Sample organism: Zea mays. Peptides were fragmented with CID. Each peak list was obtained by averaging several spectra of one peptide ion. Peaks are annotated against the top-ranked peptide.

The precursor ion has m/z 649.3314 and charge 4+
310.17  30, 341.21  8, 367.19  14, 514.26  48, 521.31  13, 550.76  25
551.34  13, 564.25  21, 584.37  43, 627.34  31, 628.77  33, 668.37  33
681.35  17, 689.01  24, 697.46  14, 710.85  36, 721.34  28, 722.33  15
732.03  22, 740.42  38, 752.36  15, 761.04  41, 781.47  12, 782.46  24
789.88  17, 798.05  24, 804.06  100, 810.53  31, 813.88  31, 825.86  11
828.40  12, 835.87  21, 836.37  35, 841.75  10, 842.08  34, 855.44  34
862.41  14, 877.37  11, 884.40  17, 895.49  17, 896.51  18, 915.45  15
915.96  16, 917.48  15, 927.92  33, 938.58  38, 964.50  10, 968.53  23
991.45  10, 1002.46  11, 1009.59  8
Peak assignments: y2 = 310.17, y3 = 367.19, y4 = 514.26, y5 = 627.34, y6 = 740.42, y7 = 855.44, y8 = 968.53, y11++ = 710.85, y16++ = 964.50, y17+++ = 689.01, y18+++ = 732.03, y19+++ = 761.04, y20+++ = 804.06, y21+++ = 841.75, b14++ = 813.88, b16++ = 927.92
Call: ALESEHVSAHLHEWIDLIFGYK, probability 99%
Molecular formula: C121H176N30O34 | Share of listed intensity explained: 43% | Bond coverage: 14 of 21